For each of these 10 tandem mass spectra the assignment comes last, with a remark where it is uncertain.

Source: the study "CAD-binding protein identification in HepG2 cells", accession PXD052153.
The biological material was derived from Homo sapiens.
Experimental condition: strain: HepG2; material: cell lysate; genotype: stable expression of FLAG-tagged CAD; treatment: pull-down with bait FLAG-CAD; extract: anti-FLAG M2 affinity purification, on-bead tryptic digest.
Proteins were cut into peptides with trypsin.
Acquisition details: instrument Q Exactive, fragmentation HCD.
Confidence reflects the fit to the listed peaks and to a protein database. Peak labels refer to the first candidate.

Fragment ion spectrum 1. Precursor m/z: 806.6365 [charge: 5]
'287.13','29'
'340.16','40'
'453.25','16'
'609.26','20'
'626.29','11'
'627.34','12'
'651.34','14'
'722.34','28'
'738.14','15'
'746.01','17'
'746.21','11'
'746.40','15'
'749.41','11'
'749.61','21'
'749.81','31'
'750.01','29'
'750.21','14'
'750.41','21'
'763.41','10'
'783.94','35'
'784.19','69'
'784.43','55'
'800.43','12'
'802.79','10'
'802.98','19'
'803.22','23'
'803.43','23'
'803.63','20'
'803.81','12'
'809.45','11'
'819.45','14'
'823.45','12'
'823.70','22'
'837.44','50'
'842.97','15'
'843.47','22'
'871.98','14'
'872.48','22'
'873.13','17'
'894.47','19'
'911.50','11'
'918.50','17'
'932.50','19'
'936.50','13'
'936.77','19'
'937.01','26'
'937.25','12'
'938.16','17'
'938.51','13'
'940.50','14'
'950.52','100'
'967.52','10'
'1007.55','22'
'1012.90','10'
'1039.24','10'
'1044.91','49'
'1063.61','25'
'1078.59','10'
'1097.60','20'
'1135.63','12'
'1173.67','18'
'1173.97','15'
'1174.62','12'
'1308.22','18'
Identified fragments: 950.52 y_8, 837.44 y_7, 1044.91 y_28+++, 340.16 int. PQN, 749.81 y_34^5 M+2, 287.13 b_3, 750.01 y_34^5 M+3, 722.34 b_7-NH3, 1063.61 y_9, 803.22 parent-NH3^5, 843.47 y_15++ M+1, 750.41 y_6, 749.61 y_34^5 M+1, 1097.60 y_30+++, 609.26 b_6-NH3, 453.25 int. PQNL, 842.97 y_15++, 651.34 y_5, 626.29 b_6, 749.41 y_34^5, 911.50 y_16++, 1078.59 y_29+++
Suggested sequence: QASPQNLGTPGLLH(cam)PQTSPLLHSLVGQHILSVQQFTK
Assignment confidence: less likely
Next best: QASPQNLGTPGLLHPQTSPLLH(cam)SLVGQHILSVQQFTK - less likely
Positional isomers that this scan does not fully resolve.

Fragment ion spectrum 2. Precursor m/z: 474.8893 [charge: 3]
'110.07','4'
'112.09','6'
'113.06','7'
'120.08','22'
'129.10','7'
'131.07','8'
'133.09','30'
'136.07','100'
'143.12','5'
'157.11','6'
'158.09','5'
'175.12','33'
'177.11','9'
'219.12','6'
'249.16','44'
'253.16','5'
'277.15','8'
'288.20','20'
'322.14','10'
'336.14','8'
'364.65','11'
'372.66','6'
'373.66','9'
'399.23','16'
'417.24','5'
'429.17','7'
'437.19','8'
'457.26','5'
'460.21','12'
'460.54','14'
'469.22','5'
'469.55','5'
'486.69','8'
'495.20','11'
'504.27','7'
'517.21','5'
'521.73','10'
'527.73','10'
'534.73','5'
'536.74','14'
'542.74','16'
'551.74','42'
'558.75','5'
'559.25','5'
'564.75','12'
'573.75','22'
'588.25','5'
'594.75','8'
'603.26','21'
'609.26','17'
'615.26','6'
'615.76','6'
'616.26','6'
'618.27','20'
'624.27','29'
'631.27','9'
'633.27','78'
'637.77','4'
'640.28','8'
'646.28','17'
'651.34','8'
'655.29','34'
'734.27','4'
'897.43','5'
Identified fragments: 136.07 imm. Y, 249.16 a_2, 655.29 y_10++, 175.12 y_1, 120.08 imm. F, 573.75 y_9++, 288.20 y_2, 646.28 y_10-H2O++, 399.23 y_3-H2O, 564.75 y_9-H2O++, 651.34 y_5, 437.19 y_10+++, 277.15 b_2, 504.27 b_4, 112.09 imm. R-NH3, 157.11 y_1-H2O, 158.09 y_1-NH3, 469.55 parent-NH3+++ M+1, 469.22 parent-NH3+++, 517.21 y_8++, 417.24 y_3
Suggested sequence: LYLNETFSELR with a calcium ion in place of two protons (+37.947 Da) (unlocalised)
Assignment confidence: highly likely
Next best: none found
Protein's organism: Homo sapiens

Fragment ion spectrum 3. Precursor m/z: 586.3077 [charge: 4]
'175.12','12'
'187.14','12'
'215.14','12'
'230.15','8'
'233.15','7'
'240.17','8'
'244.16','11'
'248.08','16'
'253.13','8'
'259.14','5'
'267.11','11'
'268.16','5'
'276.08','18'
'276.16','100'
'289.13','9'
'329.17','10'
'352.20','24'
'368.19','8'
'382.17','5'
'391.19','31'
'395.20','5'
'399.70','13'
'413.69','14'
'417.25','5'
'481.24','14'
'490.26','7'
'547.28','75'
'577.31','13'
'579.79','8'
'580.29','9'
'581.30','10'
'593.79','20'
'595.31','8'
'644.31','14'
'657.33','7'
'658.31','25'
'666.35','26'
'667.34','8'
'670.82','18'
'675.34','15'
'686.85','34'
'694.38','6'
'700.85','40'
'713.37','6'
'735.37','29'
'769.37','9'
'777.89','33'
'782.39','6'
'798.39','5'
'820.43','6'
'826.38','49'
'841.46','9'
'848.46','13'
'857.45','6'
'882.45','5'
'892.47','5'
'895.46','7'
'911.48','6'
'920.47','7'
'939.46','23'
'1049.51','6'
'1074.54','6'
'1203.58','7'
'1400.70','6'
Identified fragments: 276.16 y_2, 547.28 y_5, 700.85 b_11++, 777.89 b_13++, 391.19 y_3, 658.31 y_6-NH3, 352.20 b_3, 675.34 y_6, 481.24 b_4, 644.31 b_10++, 175.12 y_1, 215.14 b_2, 187.14 a_2, 267.11 int. HE, 329.17 y_6-H2O++, 769.37 b_13-NH3++, 657.33 y_6-H2O, 490.26 y_4, 1400.70 b_11, 259.14 y_2-NH3, 268.16 int. GIP
Suggested sequence: TLHEWLQQH(cam)GIPGLQGVDTR
Assignment confidence: more likely than not
Next best: none found

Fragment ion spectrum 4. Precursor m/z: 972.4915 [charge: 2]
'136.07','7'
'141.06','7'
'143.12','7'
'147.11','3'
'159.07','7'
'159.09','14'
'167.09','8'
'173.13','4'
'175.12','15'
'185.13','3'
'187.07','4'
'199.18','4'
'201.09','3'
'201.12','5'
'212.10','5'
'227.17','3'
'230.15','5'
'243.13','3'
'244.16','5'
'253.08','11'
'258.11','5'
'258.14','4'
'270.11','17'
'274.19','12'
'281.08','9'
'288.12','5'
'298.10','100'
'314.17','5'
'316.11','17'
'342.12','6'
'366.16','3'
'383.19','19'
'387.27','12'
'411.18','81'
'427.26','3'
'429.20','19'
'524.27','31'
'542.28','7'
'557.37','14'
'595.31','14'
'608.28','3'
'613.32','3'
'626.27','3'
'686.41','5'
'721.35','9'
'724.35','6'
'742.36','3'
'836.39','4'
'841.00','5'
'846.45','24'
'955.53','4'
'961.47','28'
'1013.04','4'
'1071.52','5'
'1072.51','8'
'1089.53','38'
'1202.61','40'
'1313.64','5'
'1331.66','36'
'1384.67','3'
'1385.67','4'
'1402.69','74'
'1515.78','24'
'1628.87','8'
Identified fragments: 298.10 b_2-H2O, 411.18 b_3-H2O, 1402.69 y_12, 1202.61 y_10, 1089.53 y_9, 1331.66 y_11, 524.27 b_4-H2O, 961.47 y_8, 846.45 y_7, 1515.78 y_13, 429.20 b_3, 316.11 b_2, 175.12 y_1, 557.37 y_5, 595.31 b_5-H2O, 387.27 y_3, 274.19 y_2, 1072.51 y_9-NH3, 1628.87 y_14, 542.28 b_4, 159.07 a_1, 724.35 b_6-H2O, 314.17 int. IAE, 1313.64 y_11-H2O, 686.41 y_6, 288.12 a_2, 1071.52 y_9-H2O, 199.18 int. LI-CO, 187.07 int. EG, 1385.67 y_12-NH3, 201.09 int. AE, 613.32 b_5, 742.36 b_6, 185.13 int. IA, 227.17 int. LI, 243.13 int. EL, 1384.67 y_12-H2O
Suggested sequence: E(cam)ELIAELQDC(cam)EGLIVR
Assignment confidence: about even
Next best: EE(cam)LIAELQDC(cam)EGLIVR - less likely; (cam)-EELIAELQDC(cam)EGLIVR - less likely
Positional isomers that this scan does not fully resolve.
Protein's organism: Homo sapiens

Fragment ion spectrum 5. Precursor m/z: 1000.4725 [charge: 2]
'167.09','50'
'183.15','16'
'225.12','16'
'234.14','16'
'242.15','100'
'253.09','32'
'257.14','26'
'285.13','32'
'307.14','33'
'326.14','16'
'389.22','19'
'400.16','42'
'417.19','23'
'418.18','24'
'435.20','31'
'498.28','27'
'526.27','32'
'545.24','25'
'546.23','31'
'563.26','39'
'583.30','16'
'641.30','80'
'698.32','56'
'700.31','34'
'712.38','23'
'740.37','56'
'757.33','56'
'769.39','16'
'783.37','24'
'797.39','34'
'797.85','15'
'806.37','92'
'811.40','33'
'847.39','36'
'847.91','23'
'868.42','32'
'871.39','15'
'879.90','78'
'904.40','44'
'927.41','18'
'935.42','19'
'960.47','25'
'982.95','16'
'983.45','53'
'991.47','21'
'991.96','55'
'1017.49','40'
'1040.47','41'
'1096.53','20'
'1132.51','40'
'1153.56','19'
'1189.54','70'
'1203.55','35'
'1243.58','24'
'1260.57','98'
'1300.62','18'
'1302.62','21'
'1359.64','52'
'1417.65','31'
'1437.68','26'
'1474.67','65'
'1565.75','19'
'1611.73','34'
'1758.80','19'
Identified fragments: 242.15 b_2, 1260.57 y_10, 806.37 y_13++, 641.30 b_5, 879.90 y_14++, 1189.54 y_9, 1474.67 y_12, 740.37 b_6, 757.33 y_5, 991.96 parent-NH3++, 983.45 b_9, 1359.64 y_11, 904.40 y_6, 400.16 int. FHD, 1017.49 y_7, 1132.51 y_8, 563.26 y_4, 847.39 b_14++, 1611.73 y_13, 811.40 b_7, 307.14 y_2, 868.42 b_8, 285.13 int. FH, 526.27 b_4, 253.09 int. HD, 435.20 y_3, 546.23 y_4-NH3, 498.28 a_4, 257.14 int. FH-CO, 1437.68 b_12, 545.24 y_4-H2O, 783.37 b_13++, 418.18 y_3-NH3, 417.19 y_3-H2O, 712.38 a_6, 991.47 parent-H2O++, 1096.53 b_10, 1565.75 b_13, 935.42 y_15-NH3++, 389.22 b_3, 1758.80 y_14, 927.41 b_15++, 583.30 int. IFH(cam)Q, 225.12 b_2-NH3, 797.85 y_13-NH3++, 871.39 y_14-NH3++
Suggested sequence: LQFHDVAGDIFH(cam)QQC(cam)K
Assignment confidence: more likely than not
Next best: none found

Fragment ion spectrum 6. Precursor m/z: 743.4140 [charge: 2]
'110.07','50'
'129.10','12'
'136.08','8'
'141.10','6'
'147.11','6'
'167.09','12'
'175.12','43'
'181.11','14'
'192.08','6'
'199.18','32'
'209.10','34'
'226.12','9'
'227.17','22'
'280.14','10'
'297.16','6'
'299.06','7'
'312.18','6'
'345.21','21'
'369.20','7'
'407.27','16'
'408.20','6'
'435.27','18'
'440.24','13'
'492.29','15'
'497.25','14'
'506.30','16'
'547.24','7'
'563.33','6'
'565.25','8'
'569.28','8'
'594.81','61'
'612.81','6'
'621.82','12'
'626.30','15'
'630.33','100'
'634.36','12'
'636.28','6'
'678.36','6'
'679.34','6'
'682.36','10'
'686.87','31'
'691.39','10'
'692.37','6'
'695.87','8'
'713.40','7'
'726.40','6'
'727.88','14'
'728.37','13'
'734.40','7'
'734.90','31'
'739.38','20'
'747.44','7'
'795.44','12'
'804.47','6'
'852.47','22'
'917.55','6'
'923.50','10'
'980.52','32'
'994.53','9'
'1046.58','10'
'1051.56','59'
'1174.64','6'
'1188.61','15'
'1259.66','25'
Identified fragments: 630.33 y_10++, 594.81 y_9++, 1051.56 y_8, 110.07 imm. H, 175.12 y_1, 209.10 int. AH, 199.18 a_2, 980.52 y_7, 686.87 y_11++, 734.90 parent-NH3++, 1259.66 y_10, 227.17 b_2, 852.47 y_6, 739.38 y_5, 435.27 b_4, 506.30 b_5, 407.27 a_4, 626.30 y_4, 1188.61 y_9, 181.11 int. AH-CO, 440.24 y_3, 621.82 y_10-NH3++, 634.36 b_6, 280.14 int. AHA, 1046.58 b_9, 734.40 parent-H2O++, 747.44 b_7, 1174.64 b_10, 408.20 int. AHAQ, 678.36 y_11-NH3++, 312.18 y_2
Suggested sequence: IIAHAQLLE(cam)QHR
Assignment confidence: about even
Next best: IIAHAQLLEQH(cam)R - less likely
Positional isomers that this scan does not fully resolve.

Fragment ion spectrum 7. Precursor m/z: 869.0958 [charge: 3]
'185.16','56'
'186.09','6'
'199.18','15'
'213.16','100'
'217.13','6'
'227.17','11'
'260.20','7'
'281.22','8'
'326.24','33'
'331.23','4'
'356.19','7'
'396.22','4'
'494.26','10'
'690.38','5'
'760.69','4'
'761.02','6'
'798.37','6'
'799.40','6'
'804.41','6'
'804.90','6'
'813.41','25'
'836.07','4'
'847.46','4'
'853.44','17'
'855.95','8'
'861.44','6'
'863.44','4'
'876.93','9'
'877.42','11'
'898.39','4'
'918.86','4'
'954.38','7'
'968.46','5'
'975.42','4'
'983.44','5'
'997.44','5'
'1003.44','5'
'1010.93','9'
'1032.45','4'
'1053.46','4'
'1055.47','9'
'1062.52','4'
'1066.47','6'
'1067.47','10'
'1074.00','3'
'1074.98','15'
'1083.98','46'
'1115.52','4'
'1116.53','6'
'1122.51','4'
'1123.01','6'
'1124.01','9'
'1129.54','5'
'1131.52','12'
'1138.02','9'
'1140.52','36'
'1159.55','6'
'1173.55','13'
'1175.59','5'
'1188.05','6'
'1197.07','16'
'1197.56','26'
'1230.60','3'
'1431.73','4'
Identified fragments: 213.16 b_2, 185.16 a_2, 1083.98 y_22++, 1140.52 y_23++, 326.24 b_3, 1197.56 y_24++ M+1, 853.44 y_8, 1197.07 y_24++, 199.18 int. LI-CO, 1074.98 y_22-H2O++, 1131.52 y_23-H2O++, 227.17 int. LI, 1055.47 y_21++, 260.20 y_2, 798.37 y_24+++, 186.09 int. GQ, 761.02 y_23+++ M+1, 1116.53 y_10 M+1, 1188.05 y_24-H2O++, 968.46 y_9, 983.44 y_19++, 1003.44 y_20-NH3++, 690.38 y_7, 1115.52 y_10, 898.39 y_17++, 331.23 y_3, 836.07 y_25+++, 760.69 y_23+++
Suggested sequence: VLILGSGGLSIGQAGEFDYSGSQAIK and a calcium ion in place of two protons (+37.947 Da), position not fixed by the fragments
Assignment confidence: about even
Next best: none found

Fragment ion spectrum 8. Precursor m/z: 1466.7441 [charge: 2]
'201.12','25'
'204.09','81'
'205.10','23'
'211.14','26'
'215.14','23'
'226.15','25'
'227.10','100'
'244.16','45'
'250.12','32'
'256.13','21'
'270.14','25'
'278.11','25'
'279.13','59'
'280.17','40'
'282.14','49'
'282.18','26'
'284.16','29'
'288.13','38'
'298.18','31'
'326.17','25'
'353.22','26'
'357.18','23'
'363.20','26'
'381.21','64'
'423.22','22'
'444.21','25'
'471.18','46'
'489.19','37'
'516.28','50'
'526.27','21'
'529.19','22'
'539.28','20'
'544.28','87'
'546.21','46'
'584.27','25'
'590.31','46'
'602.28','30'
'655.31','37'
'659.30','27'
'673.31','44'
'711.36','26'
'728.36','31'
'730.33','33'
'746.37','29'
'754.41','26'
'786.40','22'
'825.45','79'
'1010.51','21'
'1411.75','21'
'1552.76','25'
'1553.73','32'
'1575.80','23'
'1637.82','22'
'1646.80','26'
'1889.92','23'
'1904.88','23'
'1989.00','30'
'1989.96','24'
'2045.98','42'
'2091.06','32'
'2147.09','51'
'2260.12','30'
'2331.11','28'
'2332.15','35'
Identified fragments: 2147.09 y_18, 471.18 b_6-H2O, 244.16 y_2, 673.31 b_8, 2045.98 y_17, 655.31 b_8-H2O, 489.19 b_6, 2260.12 y_19, 1989.00 y_16, 602.28 b_7, 584.27 b_7-H2O, 226.15 y_2-H2O, 357.18 int. DGAI, 1889.92 y_15, 786.40 b_9, 1411.75 y_11
Suggested sequence: SGTDGAIALTGVDEAYTLEEFQH(cam)LLPK
Assignment confidence: less likely
Next best: SGTDGAIALTGVDEAYTLE(cam)EFQHLLPK - less likely; SGTDGAIALTGVDEAYTLEE(cam)FQHLLPK - less likely
Positional isomers that this scan does not fully resolve.

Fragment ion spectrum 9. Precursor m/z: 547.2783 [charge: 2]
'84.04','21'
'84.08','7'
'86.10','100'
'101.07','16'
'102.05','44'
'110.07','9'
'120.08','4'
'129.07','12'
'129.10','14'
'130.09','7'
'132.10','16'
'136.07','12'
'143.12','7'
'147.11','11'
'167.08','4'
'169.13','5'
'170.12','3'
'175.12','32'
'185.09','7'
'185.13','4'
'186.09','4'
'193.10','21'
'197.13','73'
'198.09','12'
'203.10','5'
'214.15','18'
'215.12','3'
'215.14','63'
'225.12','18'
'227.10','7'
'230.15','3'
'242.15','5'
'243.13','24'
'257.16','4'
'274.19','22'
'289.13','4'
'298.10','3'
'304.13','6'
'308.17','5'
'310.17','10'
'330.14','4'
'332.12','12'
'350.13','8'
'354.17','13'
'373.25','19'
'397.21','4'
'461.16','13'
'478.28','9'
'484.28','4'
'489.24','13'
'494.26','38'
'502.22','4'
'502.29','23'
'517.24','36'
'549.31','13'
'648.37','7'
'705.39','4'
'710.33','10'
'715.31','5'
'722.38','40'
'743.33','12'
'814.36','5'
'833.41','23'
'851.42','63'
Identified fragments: none made
Suggested sequence: unknown

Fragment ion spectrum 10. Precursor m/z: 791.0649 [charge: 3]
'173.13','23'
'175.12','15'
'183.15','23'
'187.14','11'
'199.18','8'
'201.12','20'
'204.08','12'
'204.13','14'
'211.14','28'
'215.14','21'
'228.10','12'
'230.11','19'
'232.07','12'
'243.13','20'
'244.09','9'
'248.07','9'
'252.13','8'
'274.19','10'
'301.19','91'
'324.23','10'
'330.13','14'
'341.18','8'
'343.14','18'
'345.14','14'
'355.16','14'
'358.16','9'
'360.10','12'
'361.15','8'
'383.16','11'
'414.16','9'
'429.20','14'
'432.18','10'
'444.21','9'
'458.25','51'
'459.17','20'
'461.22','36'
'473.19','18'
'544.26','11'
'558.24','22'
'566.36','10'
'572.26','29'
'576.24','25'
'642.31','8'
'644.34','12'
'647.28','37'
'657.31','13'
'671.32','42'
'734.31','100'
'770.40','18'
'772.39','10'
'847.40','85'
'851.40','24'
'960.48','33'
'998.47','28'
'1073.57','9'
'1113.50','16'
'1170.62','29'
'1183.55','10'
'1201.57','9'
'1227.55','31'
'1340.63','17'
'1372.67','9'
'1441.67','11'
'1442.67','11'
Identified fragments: none made
Suggested sequence: unidentified